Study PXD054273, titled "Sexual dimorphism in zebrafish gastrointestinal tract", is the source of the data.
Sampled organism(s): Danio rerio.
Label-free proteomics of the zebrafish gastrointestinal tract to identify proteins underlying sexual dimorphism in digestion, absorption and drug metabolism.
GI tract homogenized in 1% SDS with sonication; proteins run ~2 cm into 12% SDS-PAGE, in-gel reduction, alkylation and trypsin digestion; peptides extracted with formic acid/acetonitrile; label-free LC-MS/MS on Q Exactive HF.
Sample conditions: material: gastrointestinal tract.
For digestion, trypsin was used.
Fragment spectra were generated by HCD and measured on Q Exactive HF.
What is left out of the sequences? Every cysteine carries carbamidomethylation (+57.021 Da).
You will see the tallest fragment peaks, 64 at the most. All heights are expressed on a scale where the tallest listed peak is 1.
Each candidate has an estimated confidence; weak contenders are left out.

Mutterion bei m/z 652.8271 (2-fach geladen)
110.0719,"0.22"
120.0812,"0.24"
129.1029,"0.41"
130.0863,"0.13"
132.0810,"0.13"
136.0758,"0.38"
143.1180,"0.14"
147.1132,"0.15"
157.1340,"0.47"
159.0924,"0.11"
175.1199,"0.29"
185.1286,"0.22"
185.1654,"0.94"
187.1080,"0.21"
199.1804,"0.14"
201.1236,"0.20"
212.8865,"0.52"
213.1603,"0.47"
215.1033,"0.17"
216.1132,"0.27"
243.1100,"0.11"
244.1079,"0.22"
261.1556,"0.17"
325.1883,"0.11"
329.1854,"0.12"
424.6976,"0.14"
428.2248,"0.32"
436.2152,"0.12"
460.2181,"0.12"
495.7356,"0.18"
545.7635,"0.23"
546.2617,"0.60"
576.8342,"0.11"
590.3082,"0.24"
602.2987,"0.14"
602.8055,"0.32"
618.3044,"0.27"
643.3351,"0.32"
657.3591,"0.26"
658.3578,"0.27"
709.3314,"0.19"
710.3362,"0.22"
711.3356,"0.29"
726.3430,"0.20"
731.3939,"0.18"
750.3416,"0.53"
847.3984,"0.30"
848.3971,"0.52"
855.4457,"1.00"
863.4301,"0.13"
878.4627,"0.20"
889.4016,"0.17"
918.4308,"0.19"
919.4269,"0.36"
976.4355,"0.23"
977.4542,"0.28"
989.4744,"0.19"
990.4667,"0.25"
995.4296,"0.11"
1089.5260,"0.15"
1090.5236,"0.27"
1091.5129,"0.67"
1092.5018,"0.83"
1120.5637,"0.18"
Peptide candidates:
1) VIDNLCAALCR - 99%
PTMs: only the fixed ones
Precursor error: +1.5 ppm
Share of listed intensity explained: 21%
From protein: Importin-4 isoform X1 (ipo4, A0AC58IRC5)
Measured neutral mass: 1303.640 Da
Order not fixed by the main ion series: V1-I2, A7-C10
Peak identities: 175.1199 is y1, 590.3082 is y5, 750.3416 is y6, 863.4301 is y7, 977.4542 is y8, 1092.5018 is y9, 213.1603 is b2, 185.1654 is a2